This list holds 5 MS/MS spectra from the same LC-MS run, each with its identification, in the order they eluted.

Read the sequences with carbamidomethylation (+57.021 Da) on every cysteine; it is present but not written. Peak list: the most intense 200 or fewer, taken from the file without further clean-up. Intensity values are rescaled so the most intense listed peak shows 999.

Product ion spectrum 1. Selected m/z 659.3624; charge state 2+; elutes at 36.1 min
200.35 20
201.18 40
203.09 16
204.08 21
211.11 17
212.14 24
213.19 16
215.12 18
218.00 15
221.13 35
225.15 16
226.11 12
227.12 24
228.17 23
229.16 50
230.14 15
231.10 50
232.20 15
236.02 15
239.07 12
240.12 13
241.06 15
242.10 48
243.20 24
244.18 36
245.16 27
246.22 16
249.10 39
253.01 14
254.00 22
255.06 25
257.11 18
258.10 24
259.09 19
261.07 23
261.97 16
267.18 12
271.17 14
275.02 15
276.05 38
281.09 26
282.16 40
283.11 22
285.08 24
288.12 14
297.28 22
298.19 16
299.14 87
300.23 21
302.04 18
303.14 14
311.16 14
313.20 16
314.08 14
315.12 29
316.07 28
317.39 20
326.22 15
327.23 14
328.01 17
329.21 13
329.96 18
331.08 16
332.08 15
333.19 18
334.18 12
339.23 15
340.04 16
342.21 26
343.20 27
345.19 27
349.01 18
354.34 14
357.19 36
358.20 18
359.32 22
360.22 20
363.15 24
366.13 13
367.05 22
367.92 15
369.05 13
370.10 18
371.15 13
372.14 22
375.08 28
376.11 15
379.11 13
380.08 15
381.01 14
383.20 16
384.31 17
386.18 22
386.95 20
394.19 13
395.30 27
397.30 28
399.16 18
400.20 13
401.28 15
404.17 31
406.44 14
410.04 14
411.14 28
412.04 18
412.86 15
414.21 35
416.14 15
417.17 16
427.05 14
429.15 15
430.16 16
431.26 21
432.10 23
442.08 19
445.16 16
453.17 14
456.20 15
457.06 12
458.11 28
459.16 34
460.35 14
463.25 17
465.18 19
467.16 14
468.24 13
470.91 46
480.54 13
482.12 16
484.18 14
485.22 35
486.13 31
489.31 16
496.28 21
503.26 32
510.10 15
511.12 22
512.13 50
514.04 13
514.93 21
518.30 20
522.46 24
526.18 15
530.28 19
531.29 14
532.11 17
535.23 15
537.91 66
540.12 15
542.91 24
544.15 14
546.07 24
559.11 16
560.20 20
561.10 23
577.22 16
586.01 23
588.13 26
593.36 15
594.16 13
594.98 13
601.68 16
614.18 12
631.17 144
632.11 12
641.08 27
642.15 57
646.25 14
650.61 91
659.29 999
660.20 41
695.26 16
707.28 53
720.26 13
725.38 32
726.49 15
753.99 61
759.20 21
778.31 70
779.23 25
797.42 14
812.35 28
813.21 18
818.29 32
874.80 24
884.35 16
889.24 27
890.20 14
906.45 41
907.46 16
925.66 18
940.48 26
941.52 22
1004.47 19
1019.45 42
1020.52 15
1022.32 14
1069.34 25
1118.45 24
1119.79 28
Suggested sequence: QAVLQAGFQVEK
Confidence: 0.99
Runners-up: -
PTMs: none | Formula: C59H96N16O18 | Precursor neutral mass: 1316.710 Da
Matched peaks: 650.61 = p-H2O++; 299.14 = b3; 778.31 = y7; 707.28 = y6; 1019.45 = y9; 906.45 = y8; 276.05 = y2; 503.26 = y4; 375.08 = y3; 281.09 = b3-H2O; 779.23 = y7 iso1; 1118.45 = y10; 907.46 = y8 iso1; 1020.52 = y9 iso1; 394.19 = b4-H2O

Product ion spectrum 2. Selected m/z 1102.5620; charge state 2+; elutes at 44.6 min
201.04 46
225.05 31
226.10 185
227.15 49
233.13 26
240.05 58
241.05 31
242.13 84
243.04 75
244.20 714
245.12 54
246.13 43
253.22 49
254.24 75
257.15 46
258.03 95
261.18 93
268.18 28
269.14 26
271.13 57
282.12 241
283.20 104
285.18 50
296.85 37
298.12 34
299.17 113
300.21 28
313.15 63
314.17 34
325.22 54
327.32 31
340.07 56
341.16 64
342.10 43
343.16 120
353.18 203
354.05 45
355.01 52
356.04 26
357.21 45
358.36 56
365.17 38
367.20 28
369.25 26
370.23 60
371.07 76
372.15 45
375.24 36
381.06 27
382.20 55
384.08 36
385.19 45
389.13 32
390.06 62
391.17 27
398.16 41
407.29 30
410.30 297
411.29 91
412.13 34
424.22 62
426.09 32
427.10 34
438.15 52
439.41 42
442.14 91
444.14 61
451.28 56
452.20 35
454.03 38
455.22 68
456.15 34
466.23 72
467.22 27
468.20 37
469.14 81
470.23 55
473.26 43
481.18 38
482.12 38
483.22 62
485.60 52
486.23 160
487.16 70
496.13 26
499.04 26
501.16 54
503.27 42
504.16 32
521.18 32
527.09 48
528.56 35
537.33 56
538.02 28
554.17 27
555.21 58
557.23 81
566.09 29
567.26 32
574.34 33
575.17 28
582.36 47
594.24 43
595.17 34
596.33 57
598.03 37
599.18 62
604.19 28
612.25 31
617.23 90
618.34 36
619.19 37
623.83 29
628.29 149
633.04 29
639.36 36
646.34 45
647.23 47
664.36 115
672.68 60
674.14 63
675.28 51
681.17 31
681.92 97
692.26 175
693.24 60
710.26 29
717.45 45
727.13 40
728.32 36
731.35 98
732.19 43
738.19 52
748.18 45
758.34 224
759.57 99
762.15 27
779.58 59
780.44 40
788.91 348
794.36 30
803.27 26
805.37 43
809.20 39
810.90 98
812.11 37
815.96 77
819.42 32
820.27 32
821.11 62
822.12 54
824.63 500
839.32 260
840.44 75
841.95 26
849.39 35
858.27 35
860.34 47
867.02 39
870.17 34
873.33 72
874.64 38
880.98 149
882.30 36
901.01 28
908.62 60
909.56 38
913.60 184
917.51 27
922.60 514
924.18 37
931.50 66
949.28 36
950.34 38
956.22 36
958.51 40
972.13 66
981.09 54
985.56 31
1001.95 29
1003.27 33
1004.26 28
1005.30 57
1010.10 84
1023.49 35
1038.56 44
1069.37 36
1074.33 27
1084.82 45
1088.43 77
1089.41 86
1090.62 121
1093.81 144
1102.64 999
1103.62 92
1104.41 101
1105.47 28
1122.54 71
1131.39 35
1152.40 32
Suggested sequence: EQLALHFPHCEVDALTVPK
Confidence: 0.99
Runners-up: -
PTMs: only the fixed ones | Formula: C99H154N26O29S | Precursor neutral mass: 2203.109 Da
Matched peaks: 244.20 = y2; 788.91 = b13++; 839.32 = b7; 353.18 = b3-H2O; 226.10 = y2-H2O; 692.26 = b6; 486.23 = y9++; 628.29 = y6; 343.16 = y3; 664.36 = a6; 258.03 = b2; 442.14 = b4; 557.23 = y5; 371.07 = b3; 840.44 = b7 iso1; 424.22 = b4-H2O; 444.14 = y4; 693.24 = b6 iso1; 240.05 = b2-H2O; 555.21 = b5

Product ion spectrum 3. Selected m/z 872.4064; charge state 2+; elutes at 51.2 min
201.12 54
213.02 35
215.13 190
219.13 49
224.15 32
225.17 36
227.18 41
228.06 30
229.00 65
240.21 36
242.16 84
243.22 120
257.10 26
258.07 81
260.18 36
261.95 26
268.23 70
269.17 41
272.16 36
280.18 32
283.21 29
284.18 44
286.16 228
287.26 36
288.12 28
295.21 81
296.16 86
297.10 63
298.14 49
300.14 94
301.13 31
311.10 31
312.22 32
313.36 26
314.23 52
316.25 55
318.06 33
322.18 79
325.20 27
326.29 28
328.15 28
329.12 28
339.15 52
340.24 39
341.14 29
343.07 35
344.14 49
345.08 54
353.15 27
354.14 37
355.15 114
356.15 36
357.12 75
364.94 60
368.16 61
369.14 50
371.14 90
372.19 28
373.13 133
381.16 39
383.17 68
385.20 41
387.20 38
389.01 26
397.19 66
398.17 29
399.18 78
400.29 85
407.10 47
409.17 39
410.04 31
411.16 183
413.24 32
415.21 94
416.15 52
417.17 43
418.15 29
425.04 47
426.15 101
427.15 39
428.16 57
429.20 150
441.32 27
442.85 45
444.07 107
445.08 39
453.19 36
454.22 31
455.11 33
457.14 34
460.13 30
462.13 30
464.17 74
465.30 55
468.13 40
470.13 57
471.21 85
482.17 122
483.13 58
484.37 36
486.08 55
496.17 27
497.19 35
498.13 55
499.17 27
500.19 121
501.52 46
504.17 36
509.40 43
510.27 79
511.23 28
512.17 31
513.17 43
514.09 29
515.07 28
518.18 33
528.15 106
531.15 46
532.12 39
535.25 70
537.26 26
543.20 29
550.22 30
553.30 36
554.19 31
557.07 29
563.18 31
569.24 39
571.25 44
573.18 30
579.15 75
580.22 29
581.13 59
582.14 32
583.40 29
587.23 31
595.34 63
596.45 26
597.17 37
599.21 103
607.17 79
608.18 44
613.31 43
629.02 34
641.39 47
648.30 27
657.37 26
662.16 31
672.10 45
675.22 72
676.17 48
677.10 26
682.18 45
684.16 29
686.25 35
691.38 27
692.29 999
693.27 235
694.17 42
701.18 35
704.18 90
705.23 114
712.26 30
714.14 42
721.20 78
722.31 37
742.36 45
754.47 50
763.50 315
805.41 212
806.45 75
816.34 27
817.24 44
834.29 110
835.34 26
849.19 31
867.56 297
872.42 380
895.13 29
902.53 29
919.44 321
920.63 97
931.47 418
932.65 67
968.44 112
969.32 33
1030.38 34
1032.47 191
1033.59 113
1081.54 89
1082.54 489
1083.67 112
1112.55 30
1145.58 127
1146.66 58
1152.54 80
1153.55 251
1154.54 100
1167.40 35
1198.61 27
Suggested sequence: MSPGMSAYNIPLCFR
Confidence: 0.99
Runners-up: -
PTMs: only the fixed ones | Formula: C76H118N20O21S3 | Precursor neutral mass: 1742.798 Da
Matched peaks: 692.29 = y5; 1082.54 = y8; 919.44 = y7; 763.50 = y13++; 1153.55 = y9; 693.27 = y5 iso1; 805.41 = y6; 373.13 = b4; 482.17 = y3; 355.15 = b4-H2O; 1083.67 = y8 iso1; 1154.54 = y9 iso1; 920.63 = y7 iso1; 322.18 = y2; 806.45 = y6 iso1; 595.34 = y4; 345.08 = a4; 219.13 = b2; 356.15 = b4-H2O iso1; 504.17 = b5; 563.18 = a6; 573.18 = b6-H2O; 596.45 = y4 iso1

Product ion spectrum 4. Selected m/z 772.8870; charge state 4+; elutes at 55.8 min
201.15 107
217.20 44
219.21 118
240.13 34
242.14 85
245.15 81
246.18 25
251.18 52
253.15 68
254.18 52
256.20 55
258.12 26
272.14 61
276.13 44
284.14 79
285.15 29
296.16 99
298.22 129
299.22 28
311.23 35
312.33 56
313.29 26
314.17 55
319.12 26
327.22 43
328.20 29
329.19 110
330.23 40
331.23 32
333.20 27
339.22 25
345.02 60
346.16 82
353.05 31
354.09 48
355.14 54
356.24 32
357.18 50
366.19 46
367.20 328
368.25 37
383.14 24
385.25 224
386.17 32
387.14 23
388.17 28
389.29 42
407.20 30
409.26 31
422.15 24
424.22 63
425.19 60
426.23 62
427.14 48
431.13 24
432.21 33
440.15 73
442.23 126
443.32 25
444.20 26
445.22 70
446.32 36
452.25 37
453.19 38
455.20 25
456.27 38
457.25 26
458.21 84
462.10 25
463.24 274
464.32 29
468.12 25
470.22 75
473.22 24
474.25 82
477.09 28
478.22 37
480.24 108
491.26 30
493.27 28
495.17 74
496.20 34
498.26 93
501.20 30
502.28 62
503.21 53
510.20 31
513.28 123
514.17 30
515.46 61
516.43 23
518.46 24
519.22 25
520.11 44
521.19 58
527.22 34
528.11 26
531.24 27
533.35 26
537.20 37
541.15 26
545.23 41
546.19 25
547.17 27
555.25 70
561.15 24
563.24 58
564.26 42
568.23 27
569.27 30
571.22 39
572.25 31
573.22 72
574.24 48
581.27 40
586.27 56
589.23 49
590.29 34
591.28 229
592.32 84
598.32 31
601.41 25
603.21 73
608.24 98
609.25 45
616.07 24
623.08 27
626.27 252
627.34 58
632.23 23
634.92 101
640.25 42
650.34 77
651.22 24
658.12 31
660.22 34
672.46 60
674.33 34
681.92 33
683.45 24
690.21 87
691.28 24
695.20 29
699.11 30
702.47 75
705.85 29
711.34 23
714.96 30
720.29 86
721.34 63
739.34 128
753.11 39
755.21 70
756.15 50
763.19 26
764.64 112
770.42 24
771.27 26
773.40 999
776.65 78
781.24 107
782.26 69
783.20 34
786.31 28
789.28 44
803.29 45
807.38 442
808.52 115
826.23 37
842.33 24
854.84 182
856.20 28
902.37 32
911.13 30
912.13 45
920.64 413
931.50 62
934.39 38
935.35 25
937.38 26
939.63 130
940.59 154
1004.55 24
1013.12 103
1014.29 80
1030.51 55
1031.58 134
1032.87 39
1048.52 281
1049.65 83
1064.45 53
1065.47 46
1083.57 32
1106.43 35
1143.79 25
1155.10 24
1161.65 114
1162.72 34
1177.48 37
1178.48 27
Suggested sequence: LHNGVEMPWFGLGVFKVENGNEATESVK
Confidence: 0.99
Runners-up: -
PTMs: none | Formula: C139H210N36O42S | Precursor neutral mass: 3087.519 Da
Matched peaks: 1048.52 = y10; 854.84 = y16++; 939.63 = y18++; 781.24 = b7; 1013.12 = y19++; 634.92 = b11++; 1049.65 = y10 iso1; 776.65 = y14++; 650.34 = b6; 782.26 = b7 iso1; 521.19 = b5; 563.24 = y5; 1064.45 = b9; 251.18 = b2; 934.39 = y9; 1177.48 = y11; 826.23 = y15++; 333.20 = y3; 1178.48 = y11 iso1; 935.35 = y9 iso1; 422.15 = b4; 651.22 = b6 iso1

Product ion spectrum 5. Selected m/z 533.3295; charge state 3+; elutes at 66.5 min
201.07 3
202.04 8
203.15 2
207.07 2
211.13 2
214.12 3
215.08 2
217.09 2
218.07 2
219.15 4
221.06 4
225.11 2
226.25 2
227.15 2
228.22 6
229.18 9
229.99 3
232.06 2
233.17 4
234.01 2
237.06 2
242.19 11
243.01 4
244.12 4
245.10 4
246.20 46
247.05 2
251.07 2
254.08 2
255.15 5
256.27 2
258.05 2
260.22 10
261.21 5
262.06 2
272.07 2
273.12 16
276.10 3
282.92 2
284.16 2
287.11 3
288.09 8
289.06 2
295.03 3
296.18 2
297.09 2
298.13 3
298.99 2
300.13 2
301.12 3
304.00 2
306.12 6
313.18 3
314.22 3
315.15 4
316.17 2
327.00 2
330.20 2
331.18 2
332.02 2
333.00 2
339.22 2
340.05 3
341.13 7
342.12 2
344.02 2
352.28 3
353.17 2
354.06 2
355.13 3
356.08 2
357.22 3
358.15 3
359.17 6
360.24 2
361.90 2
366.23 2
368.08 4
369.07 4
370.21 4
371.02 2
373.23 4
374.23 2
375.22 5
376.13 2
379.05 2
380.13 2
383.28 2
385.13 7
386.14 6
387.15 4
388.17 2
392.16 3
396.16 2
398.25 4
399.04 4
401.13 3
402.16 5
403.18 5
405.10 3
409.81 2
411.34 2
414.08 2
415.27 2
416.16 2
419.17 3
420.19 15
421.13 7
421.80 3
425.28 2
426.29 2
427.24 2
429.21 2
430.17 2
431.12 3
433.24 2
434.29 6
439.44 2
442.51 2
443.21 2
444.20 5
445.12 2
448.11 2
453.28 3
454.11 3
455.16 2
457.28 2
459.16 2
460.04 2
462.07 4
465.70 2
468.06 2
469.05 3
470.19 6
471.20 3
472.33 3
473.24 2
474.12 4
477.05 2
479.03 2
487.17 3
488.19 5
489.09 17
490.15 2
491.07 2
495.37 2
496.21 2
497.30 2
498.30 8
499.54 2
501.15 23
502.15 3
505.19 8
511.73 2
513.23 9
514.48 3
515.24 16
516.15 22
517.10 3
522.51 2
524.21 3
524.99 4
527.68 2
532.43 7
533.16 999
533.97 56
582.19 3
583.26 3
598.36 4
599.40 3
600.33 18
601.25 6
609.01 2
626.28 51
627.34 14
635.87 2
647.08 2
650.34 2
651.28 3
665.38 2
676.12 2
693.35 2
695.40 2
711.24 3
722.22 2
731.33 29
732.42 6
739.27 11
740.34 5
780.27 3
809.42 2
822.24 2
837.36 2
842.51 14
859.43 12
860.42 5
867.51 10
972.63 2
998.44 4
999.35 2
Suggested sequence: KLEAALIQMVGAILK
Confidence: 0.99
Runners-up: -
PTMs: none | Formula: C73H132N18O19S | Precursor neutral mass: 1596.967 Da
Matched peaks: 626.28 = b6; 731.33 = y7; 501.15 = y5; 600.33 = y6; 627.34 = b6 iso1; 859.43 = y8; 739.27 = b7; 260.22 = y2; 867.51 = b8; 513.23 = b5; 601.25 = y6 iso1; 434.29 = b8++; 732.42 = y7 iso1; 740.34 = b7 iso1; 860.42 = y8 iso1; 444.20 = y4; 370.21 = b7++; 373.23 = y3; 502.15 = y5 iso1

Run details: The sample under study is from Bacillus subtilis subsp. subtilis NCIB 3610 = ATCC 6051 = DSM 10. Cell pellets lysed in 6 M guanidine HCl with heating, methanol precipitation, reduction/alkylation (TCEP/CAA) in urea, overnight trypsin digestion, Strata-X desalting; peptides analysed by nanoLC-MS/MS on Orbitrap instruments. Recorded for this sample: strain: NCIB 3610; material: pellicle biofilm cells; time: 28 h. The proteins underwent trypsin digestion. The spectra were recorded with HCD fragmentation. Low-resolution MS/MS; allow 0.5 m/z on fragment masses.